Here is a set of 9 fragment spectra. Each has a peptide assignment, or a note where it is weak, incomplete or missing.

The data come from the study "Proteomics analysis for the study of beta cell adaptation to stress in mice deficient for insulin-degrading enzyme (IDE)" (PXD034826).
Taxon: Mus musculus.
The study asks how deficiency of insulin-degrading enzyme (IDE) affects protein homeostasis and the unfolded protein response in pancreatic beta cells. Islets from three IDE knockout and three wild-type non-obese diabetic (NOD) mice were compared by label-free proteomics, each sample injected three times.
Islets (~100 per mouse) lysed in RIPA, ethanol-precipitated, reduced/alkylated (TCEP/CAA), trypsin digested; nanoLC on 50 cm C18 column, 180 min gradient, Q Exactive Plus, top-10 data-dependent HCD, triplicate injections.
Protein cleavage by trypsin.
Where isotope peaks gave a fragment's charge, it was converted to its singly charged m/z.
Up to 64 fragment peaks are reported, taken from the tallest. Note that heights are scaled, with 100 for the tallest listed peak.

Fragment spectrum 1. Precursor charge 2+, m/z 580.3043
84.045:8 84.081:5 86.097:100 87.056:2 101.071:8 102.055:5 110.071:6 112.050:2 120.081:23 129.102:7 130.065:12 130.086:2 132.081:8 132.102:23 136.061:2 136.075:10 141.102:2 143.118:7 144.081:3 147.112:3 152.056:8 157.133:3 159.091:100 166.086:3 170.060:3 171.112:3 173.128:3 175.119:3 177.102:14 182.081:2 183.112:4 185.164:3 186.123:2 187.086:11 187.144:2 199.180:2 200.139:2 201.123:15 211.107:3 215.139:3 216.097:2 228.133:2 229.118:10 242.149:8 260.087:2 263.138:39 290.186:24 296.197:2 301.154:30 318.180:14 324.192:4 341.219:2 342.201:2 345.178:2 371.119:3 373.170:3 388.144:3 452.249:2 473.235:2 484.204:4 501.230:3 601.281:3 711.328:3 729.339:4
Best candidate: EVIQSDGLWL (70%)
Observed mass: 1158.594 Da
Identified fragments:
84.045 8 Imm-E-H2O
84.081 5 unknown
86.097 100 Imm-L/I
87.056 2 unknown
101.071 8 Imm-Q
102.055 5 a1
110.071 6 unknown
112.050 2 unknown
120.081 23 unknown
129.102 7 unknown
130.065 12 unknown
130.086 2 unknown
132.081 8 unknown
132.102 23 y1
136.061 2 unknown
136.075 10 unknown
141.102 2 unknown
143.118 7 internal GL-CO
144.081 3 unknown
147.112 3 unknown
152.056 8 unknown
157.133 3 unknown
159.091 100 Imm-W
166.086 3 unknown
170.060 3 unknown
171.112 3 internal GL
173.128 3 unknown
175.119 3 unknown
177.102 14 unknown
182.081 2 unknown
183.112 4 unknown
185.164 3 unknown
186.123 2 unknown
187.086 11 unknown
187.144 2 unknown
199.180 2 unknown
200.139 2 unknown
201.123 15 a2
211.107 3 b2-H2O
215.139 3 unknown
216.097 2 internal QS
228.133 2 unknown
229.118 10 b2
242.149 8 internal IQ
260.087 2 internal SDG
263.138 39 unknown
290.186 24 unknown
296.197 2 unknown
301.154 30 unknown
318.180 14 y2
324.192 4 b3-H2O
341.219 2 internal VIQ
342.201 2 b3
345.178 2 unknown
371.119 3 unknown
373.170 3 internal SDGL
388.144 3 internal QSDG
452.249 2 b4-H2O
473.235 2 unknown
484.204 4 unknown
501.230 3 unknown
601.281 3 unknown
711.328 3 b7-H2O
729.339 4 b7

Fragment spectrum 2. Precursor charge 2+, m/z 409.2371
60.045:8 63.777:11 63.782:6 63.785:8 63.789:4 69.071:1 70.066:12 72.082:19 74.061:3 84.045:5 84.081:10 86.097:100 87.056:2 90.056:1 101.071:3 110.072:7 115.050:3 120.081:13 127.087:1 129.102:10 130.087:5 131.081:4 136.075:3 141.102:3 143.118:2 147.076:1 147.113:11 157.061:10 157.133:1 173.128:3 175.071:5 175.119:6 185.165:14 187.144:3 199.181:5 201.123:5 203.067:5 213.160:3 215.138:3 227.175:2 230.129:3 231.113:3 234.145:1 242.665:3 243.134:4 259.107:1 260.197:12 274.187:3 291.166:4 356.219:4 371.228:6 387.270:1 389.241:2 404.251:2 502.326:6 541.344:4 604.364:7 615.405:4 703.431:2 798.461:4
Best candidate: SDIIEIK (98%)
Elemental formula: C36H64N8O13 | Theoretical neutral mass: 816.4593 Da | Source protein: Electron transfer flavoprotein subunit alpha, mitochondrial (Etfa, Q99LC5) | Observed mass: 816.460 Da
Identified fragments:
60.045 8 a1
63.777 11 unknown
63.782 6 unknown
63.785 8 unknown
63.789 4 unknown
69.071 1 unknown
70.066 12 unknown
72.082 19 unknown
74.061 3 unknown
84.045 5 Imm-E-H2O
84.081 10 Imm-K-NH3
86.097 100 Imm-L/I
87.056 2 unknown
90.056 1 unknown
101.071 3 unknown
110.072 7 unknown
115.050 3 unknown
120.081 13 unknown
127.087 1 unknown
129.102 10 y1-H2O
130.087 5 y1-NH3
131.081 4 unknown
136.075 3 unknown
141.102 3 unknown
143.118 2 unknown
147.076 1 unknown
147.113 11 y1
157.061 10 unknown
157.133 1 unknown
173.128 3 unknown
175.071 5 a2
175.119 6 unknown
185.165 14 unknown
187.144 3 unknown
199.181 5 internal II-CO
201.123 5 unknown
203.067 5 b2
213.160 3 unknown
215.138 3 internal IE-CO
227.175 2 internal II
230.129 3 unknown
231.113 3 unknown
234.145 1 unknown
242.665 3 unknown
243.134 4 internal IE
259.107 1 unknown
260.197 12 y2
274.187 3 unknown
291.166 4 unknown
356.219 4 internal IIE
371.228 6 y3-H2O
387.270 1 unknown
389.241 2 y3
404.251 2 unknown
502.326 6 y4
541.344 4 unknown
604.364 7 unknown
615.405 4 y5
703.431 2 unknown
798.461 4 unknown

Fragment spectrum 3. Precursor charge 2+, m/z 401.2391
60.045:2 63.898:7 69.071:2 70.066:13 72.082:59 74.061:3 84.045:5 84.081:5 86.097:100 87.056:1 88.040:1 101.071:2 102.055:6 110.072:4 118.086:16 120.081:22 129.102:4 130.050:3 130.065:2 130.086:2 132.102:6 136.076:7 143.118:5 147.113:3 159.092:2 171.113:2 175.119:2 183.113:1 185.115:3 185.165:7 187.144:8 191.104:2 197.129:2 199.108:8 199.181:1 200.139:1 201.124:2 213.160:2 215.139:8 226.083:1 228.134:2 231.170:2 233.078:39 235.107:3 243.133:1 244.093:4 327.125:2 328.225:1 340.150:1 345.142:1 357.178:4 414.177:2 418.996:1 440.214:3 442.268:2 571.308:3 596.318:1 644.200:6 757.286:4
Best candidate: TLINELV (55%)
Observed mass: 800.464 Da
Identified fragments:
60.045 2 unknown
63.898 7 unknown
69.071 2 unknown
70.066 13 unknown
72.082 59 Imm-V
74.061 3 a1
84.045 5 Imm-E-H2O
84.081 5 unknown
86.097 100 Imm-L/I
87.056 1 Imm-N
88.040 1 unknown
101.071 2 unknown
102.055 6 Imm-E
110.072 4 unknown
118.086 16 y1
120.081 22 unknown
129.102 4 unknown
130.050 3 unknown
130.065 2 unknown
130.086 2 unknown
132.102 6 unknown
136.076 7 unknown
143.118 5 unknown
147.113 3 unknown
159.092 2 unknown
171.113 2 unknown
175.119 2 unknown
183.113 1 unknown
185.115 3 unknown
185.165 7 unknown
187.144 8 a2
191.104 2 unknown
197.129 2 b2-H2O
199.108 8 unknown
199.181 1 unknown
200.139 1 internal IN-CO
201.124 2 unknown
213.160 2 y2-H2O
215.139 8 b2
226.083 1 internal NE-H2O
228.134 2 internal IN
231.170 2 y2
233.078 39 unknown
235.107 3 unknown
243.133 1 internal EL
244.093 4 internal NE
327.125 2 unknown
328.225 1 b3
340.150 1 unknown
345.142 1 unknown
357.178 4 internal INE
414.177 2 unknown
418.996 1 unknown
440.214 3 unknown
442.268 2 b4
571.308 3 b5
596.318 1 unknown
644.200 6 unknown
757.286 4 unknown

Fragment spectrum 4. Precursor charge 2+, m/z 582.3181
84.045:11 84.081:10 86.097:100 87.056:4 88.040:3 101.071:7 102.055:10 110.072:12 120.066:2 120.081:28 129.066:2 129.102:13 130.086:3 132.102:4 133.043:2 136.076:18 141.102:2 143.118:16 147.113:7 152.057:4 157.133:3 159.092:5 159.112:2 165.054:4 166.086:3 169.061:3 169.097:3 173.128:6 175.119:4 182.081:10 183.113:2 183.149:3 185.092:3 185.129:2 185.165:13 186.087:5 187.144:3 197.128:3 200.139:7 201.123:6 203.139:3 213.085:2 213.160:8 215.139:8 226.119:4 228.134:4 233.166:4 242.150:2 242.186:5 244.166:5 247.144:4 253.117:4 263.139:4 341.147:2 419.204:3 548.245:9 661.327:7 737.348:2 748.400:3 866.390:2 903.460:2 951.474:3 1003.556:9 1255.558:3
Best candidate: none found
Observed mass: 1162.622 Da

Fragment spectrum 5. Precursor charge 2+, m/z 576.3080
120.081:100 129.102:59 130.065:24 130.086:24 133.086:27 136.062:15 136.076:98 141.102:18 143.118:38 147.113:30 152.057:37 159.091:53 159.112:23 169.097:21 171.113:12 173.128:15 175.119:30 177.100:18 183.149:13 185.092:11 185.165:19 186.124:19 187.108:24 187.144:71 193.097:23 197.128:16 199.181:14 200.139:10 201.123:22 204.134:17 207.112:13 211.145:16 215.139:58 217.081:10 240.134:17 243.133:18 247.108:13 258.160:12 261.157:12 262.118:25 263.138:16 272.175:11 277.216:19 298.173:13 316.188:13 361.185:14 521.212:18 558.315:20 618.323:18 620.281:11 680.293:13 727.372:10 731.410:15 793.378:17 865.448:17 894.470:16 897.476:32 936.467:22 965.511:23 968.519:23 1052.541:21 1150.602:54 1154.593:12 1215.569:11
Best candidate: VSAYID[Carbamidomethyl]WIK (70%)
Observed mass: 1150.601 Da
Identified fragments:
120.081 100 unknown
129.102 59 y1-H2O
130.065 24 unknown
130.086 24 y1-NH3
133.086 27 unknown
136.062 15 unknown
136.076 98 Imm-Y
141.102 18 unknown
143.118 38 unknown
147.113 30 y1
152.057 37 unknown
159.091 53 Imm-W
159.112 23 a2
169.097 21 b2-H2O
171.113 12 unknown
173.128 15 unknown
175.119 30 unknown
177.100 18 unknown
183.149 13 unknown
185.092 11 unknown
185.165 19 unknown
186.124 19 unknown
187.108 24 b2
187.144 71 unknown
193.097 23 unknown
197.128 16 unknown
199.181 14 unknown
200.139 10 unknown
201.123 22 unknown
204.134 17 unknown
207.112 13 unknown
211.145 16 unknown
215.139 58 unknown
217.081 10 unknown
240.134 17 b3-H2O
243.133 18 unknown
247.108 13 unknown
258.160 12 unknown
261.157 12 unknown
262.118 25 unknown
263.138 16 unknown
272.175 11 unknown
277.216 19 unknown
298.173 13 unknown
316.188 13 unknown
361.185 14 unknown
521.212 18 unknown
558.315 20 unknown
618.323 18 y4
620.281 11 unknown
680.293 13 unknown
727.372 10 unknown
731.410 15 y5
793.378 17 unknown
865.448 17 unknown
894.470 16 y6
897.476 32 unknown
936.467 22 unknown
965.511 23 y7
968.519 23 unknown
1052.541 21 y8
1150.602 54 unknown
1154.593 12 unknown
1215.569 11 unknown

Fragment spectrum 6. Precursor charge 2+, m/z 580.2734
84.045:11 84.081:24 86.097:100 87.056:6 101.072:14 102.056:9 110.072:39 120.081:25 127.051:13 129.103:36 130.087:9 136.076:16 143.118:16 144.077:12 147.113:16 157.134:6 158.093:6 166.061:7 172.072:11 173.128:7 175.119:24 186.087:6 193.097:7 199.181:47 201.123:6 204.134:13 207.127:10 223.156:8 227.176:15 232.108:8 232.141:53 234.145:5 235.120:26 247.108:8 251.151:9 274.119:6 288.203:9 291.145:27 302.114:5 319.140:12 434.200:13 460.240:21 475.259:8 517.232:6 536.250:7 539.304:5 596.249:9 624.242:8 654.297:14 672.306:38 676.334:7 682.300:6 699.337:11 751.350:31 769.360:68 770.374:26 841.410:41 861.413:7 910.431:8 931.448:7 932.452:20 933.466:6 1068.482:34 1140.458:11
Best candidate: [Carbamidomethyl]-NFAAC[Carbamidomethyl]NHLR (75%)
Observed mass: 1158.532 Da
Identified fragments:
84.045 11 unknown
84.081 24 unknown
86.097 100 Imm-L/I
87.056 6 Imm-N
101.072 14 unknown
102.056 9 unknown
110.072 39 Imm-H
120.081 25 Imm-F
127.051 13 unknown
129.103 36 unknown
130.087 9 unknown
136.076 16 unknown
143.118 16 unknown
144.077 12 a1
147.113 16 unknown
157.134 6 unknown
158.093 6 y1-NH3
166.061 7 unknown
172.072 11 b1
173.128 7 unknown
175.119 24 y1
186.087 6 unknown
193.097 7 unknown
199.181 47 unknown
201.123 6 unknown
204.134 13 unknown
207.127 10 unknown
223.156 8 unknown
227.176 15 unknown
232.108 8 unknown
232.141 53 unknown
234.145 5 unknown
235.120 26 unknown
247.108 8 unknown
251.151 9 unknown
274.119 6 unknown
288.203 9 y2
291.145 27 a2
302.114 5 b2-NH3
319.140 12 b2
434.200 13 unknown
460.240 21 unknown
475.259 8 unknown
517.232 6 unknown
536.250 7 unknown
539.304 5 y4
596.249 9 unknown
624.242 8 unknown
654.297 14 unknown
672.306 38 unknown
676.334 7 unknown
682.300 6 unknown
699.337 11 y5
751.350 31 unknown
769.360 68 unknown
770.374 26 y6
841.410 41 y7
861.413 7 unknown
910.431 8 unknown
931.448 7 unknown
932.452 20 unknown
933.466 6 unknown
1068.482 34 unknown
1140.458 11 unknown

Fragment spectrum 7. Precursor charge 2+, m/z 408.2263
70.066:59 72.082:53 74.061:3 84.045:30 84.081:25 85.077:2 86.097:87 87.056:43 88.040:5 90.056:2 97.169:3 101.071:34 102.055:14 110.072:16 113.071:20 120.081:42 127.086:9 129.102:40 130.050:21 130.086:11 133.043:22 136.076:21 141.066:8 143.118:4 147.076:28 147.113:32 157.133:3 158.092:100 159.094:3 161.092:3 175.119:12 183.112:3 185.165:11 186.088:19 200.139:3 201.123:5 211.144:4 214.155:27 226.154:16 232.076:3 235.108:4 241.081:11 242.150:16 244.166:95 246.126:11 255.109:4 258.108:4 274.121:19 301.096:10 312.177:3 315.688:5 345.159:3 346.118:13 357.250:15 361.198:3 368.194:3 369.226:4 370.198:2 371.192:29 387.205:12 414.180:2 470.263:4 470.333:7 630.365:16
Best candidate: [Carbamidomethyl]-GAC[Carbamidomethyl]LLPK (70%)
Observed mass: 814.438 Da
Identified fragments:
70.066 59 Imm-P
72.082 53 unknown
74.061 3 unknown
84.045 30 unknown
84.081 25 Imm-K-NH3
85.077 2 unknown
86.097 87 Imm-L/I
87.056 43 a1
88.040 5 unknown
90.056 2 unknown
97.169 3 unknown
101.071 34 unknown
102.055 14 unknown
110.072 16 unknown
113.071 20 unknown
120.081 42 unknown
127.086 9 unknown
129.102 40 y1-H2O
130.050 21 unknown
130.086 11 y1-NH3
133.043 22 Imm-C(cam)
136.076 21 unknown
141.066 8 unknown
143.118 4 unknown
147.076 28 unknown
147.113 32 y1
157.133 3 unknown
158.092 100 a2
159.094 3 a2 isotope
161.092 3 unknown
175.119 12 unknown
183.112 3 unknown
185.165 11 unknown
186.088 19 b2
200.139 3 unknown
201.123 5 unknown
211.144 4 internal LP
214.155 27 unknown
226.154 16 y2-H2O
232.076 3 internal AC[Carbamidomethyl]
235.108 4 unknown
241.081 11 unknown
242.150 16 unknown
244.166 95 y2
246.126 11 internal C[Carbamidomethyl]L-CO
255.109 4 unknown
258.108 4 unknown
274.121 19 internal C[Carbamidomethyl]L
301.096 10 unknown
312.177 3 unknown
315.688 5 y5 2+
345.159 3 internal AC[Carbamidomethyl]L
346.118 13 b3
357.250 15 y3
361.198 3 unknown
368.194 3 unknown
369.226 4 unknown
370.198 2 unknown
371.192 29 unknown
387.205 12 internal C[Carbamidomethyl]LL
414.180 2 unknown
470.263 4 unknown
470.333 7 y4
630.365 16 y5

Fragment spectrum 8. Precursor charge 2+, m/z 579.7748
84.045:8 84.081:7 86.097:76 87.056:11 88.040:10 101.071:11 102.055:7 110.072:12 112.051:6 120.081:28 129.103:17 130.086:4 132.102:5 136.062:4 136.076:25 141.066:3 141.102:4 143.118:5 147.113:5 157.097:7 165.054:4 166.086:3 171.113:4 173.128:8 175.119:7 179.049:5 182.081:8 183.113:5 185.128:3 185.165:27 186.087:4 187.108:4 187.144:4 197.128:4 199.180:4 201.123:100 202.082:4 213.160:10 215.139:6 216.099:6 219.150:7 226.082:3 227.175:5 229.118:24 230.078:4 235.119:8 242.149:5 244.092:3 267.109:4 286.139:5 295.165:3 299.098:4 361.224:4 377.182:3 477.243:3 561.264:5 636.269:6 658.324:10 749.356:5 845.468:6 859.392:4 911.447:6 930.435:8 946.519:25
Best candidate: DIANSPHELY (75%)
Observed mass: 1157.535 Da
Identified fragments:
84.045 8 Imm-E-H2O
84.081 7 unknown
86.097 76 Imm-L/I
87.056 11 Imm-N
88.040 10 a1
101.071 11 unknown
102.055 7 Imm-E
110.072 12 Imm-H
112.051 6 unknown
120.081 28 unknown
129.103 17 unknown
130.086 4 unknown
132.102 5 unknown
136.062 4 unknown
136.076 25 Imm-Y
141.066 3 unknown
141.102 4 unknown
143.118 5 unknown
147.113 5 unknown
157.097 7 unknown
165.054 4 unknown
166.086 3 unknown
171.113 4 unknown
173.128 8 unknown
175.119 7 unknown
179.049 5 unknown
182.081 8 y1
183.113 5 unknown
185.128 3 internal IA
185.165 27 unknown
186.087 4 internal AN
187.108 4 unknown
187.144 4 unknown
197.128 4 unknown
199.180 4 unknown
201.123 100 a2
202.082 4 internal NS
213.160 10 unknown
215.139 6 unknown
216.099 6 unknown
219.150 7 unknown
226.082 3 unknown
227.175 5 unknown
229.118 24 b2
230.078 4 unknown
235.119 8 internal PH
242.149 5 unknown
244.092 3 unknown
267.109 4 internal HE
286.139 5 unknown
295.165 3 y2
299.098 4 unknown
361.224 4 unknown
377.182 3 unknown
477.243 3 internal PHEL
561.264 5 y4
636.269 6 unknown
658.324 10 y5
749.356 5 unknown
845.468 6 unknown
859.392 4 y7
911.447 6 unknown
930.435 8 y8
946.519 25 unknown

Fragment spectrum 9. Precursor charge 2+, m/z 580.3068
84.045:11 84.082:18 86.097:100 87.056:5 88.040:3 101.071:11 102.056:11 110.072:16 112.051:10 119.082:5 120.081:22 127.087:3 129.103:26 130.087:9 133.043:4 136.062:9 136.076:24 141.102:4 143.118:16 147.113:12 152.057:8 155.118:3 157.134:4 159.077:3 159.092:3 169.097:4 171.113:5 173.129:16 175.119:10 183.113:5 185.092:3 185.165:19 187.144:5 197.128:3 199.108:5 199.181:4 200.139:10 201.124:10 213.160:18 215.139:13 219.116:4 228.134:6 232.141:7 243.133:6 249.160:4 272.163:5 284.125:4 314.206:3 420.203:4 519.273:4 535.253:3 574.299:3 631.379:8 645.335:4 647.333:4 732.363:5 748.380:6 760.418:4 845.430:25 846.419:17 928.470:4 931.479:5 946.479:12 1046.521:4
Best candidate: ISINSAINDGR (95%)
Elemental formula: C47H82N16O18 | Theoretical neutral mass: 1158.5993 Da | Source protein: Neuroendocrine convertase 2 (Pcsk2, P21661) | Observed mass: 1158.599 Da
Identified fragments:
84.045 11 unknown
84.082 18 unknown
86.097 100 Imm-L/I
87.056 5 Imm-N
88.040 3 Imm-D
101.071 11 unknown
102.056 11 unknown
110.072 16 unknown
112.051 10 unknown
119.082 5 unknown
120.081 22 unknown
127.087 3 unknown
129.103 26 unknown
130.087 9 unknown
133.043 4 unknown
136.062 9 unknown
136.076 24 unknown
141.102 4 unknown
143.118 16 unknown
147.113 12 unknown
152.057 8 unknown
155.118 3 unknown
157.134 4 unknown
159.077 3 unknown
159.092 3 unknown
169.097 4 unknown
171.113 5 unknown
173.129 16 a2
175.119 10 y1
183.113 5 b2-H2O
185.092 3 unknown
185.165 19 unknown
187.144 5 unknown
197.128 3 unknown
199.108 5 unknown
199.181 4 unknown
200.139 10 unknown
201.124 10 b2
213.160 18 unknown
215.139 13 unknown
219.116 4 unknown
228.134 6 unknown
232.141 7 y2
243.133 6 unknown
249.160 4 unknown
272.163 5 internal SAI
284.125 4 unknown
314.206 3 b3
420.203 4 unknown
519.273 4 unknown
535.253 3 unknown
574.299 3 y5
631.379 8 unknown
645.335 4 y6
647.333 4 unknown
732.363 5 y7
748.380 6 unknown
760.418 4 unknown
845.430 25 unknown
846.419 17 y8
928.470 4 b9
931.479 5 unknown
946.479 12 unknown
1046.521 4 y10